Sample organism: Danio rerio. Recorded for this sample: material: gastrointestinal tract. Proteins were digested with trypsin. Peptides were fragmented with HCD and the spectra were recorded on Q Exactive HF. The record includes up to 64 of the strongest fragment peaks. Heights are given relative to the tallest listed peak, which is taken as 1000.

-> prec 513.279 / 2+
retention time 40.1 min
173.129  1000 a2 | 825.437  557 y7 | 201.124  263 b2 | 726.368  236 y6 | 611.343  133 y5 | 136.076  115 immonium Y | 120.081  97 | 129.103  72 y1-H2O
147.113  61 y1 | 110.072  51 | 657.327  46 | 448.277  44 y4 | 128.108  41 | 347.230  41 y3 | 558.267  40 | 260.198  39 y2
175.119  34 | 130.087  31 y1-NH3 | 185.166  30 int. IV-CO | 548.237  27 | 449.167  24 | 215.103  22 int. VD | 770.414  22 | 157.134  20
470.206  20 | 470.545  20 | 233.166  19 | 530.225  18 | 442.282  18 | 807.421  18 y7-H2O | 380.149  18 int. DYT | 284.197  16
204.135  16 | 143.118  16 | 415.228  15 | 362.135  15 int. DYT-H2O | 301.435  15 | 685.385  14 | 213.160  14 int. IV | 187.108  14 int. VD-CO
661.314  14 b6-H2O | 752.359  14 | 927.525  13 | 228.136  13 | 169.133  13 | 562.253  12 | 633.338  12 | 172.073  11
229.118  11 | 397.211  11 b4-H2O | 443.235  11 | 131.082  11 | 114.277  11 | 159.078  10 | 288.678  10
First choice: SIVDYTSLK
Reliability: 99%
PTMs: none; Elemental formula: C46H76N10O16; Intensity explained: 79%; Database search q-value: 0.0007; Observed mass: 1024.543 Da